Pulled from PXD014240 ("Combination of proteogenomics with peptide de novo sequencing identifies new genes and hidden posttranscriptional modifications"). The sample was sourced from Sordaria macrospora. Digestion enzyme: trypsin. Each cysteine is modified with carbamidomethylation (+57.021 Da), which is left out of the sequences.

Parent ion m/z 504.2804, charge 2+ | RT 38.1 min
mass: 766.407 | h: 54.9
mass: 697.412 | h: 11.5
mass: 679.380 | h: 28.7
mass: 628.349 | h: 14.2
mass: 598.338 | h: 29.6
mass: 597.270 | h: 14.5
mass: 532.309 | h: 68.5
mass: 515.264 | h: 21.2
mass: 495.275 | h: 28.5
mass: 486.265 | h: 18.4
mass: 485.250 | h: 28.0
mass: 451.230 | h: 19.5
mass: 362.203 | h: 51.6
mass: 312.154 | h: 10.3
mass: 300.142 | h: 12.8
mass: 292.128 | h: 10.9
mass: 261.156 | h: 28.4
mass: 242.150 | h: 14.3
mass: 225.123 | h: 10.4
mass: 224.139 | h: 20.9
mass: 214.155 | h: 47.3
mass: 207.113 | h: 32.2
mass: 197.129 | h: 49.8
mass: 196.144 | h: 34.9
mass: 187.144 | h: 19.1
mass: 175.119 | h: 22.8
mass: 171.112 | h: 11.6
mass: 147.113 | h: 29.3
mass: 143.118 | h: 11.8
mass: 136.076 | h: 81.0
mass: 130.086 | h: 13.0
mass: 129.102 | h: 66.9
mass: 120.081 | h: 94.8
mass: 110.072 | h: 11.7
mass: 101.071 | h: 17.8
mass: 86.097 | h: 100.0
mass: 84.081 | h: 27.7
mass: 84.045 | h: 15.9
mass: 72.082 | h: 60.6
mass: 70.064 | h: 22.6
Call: QLSFGITNK
Conf.: 99%
Close rivals: n/a
Monoisotopic mass: 1006.5447 Da
Mass error: +1.5 ppm
Matched intensity: 63%
Bonds covered: 6 of 8
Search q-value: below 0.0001
Source protein: Alcohol dehydrogenase-like N-terminal domain-containing protein (SMACR_05859, A0A8S8ZFX1)
Location: 282-290
Organism: Sordaria macrospora
Observed mass: 1006.546 Da
Order not fixed by the main ion series: Q1-L2, G5-I6
Labelled peaks:
mass: 766.407 | h: 54.9 | assignment: y7
mass: 697.412 | h: 11.5 | assignment: n/a
mass: 679.380 | h: 28.7 | assignment: y6
mass: 628.349 | h: 14.2 | assignment: b6-H2O
mass: 598.338 | h: 29.6 | assignment: n/a
mass: 597.270 | h: 14.5 | assignment: n/a
mass: 532.309 | h: 68.5 | assignment: y5
mass: 515.264 | h: 21.2 | assignment: b5-H2O
mass: 495.275 | h: 28.5 | assignment: prec-H2O++
mass: 486.265 | h: 18.4 | assignment: n/a
mass: 485.250 | h: 28.0 | assignment: n/a
mass: 451.230 | h: 19.5 | assignment: n/a
mass: 362.203 | h: 51.6 | assignment: y3
mass: 312.154 | h: 10.3 | assignment: b3-NH3
mass: 300.142 | h: 12.8 | assignment: n/a
mass: 292.128 | h: 10.9 | assignment: internal-SFG
mass: 261.156 | h: 28.4 | assignment: y2
mass: 242.150 | h: 14.3 | assignment: b2
mass: 225.123 | h: 10.4 | assignment: b2-NH3
mass: 224.139 | h: 20.9 | assignment: b2-H2O
mass: 214.155 | h: 47.3 | assignment: a2
mass: 207.113 | h: 32.2 | assignment: n/a
mass: 197.129 | h: 49.8 | assignment: n/a
mass: 196.144 | h: 34.9 | assignment: n/a
mass: 187.144 | h: 19.1 | assignment: n/a
mass: 175.119 | h: 22.8 | assignment: n/a
mass: 171.112 | h: 11.6 | assignment: internal-GI
mass: 147.113 | h: 29.3 | assignment: y1
mass: 143.118 | h: 11.8 | assignment: internal-GI-CO
mass: 136.076 | h: 81.0 | assignment: n/a
mass: 130.086 | h: 13.0 | assignment: y1-NH3
mass: 129.102 | h: 66.9 | assignment: y1-H2O
mass: 120.081 | h: 94.8 | assignment: immonium F
mass: 110.072 | h: 11.7 | assignment: n/a
mass: 101.071 | h: 17.8 | assignment: a1
mass: 86.097 | h: 100.0 | assignment: immonium L/I
mass: 84.081 | h: 27.7 | assignment: immonium K-NH3
mass: 84.045 | h: 15.9 | assignment: immonium Q-NH3
mass: 72.082 | h: 60.6 | assignment: n/a
mass: 70.064 | h: 22.6 | assignment: n/a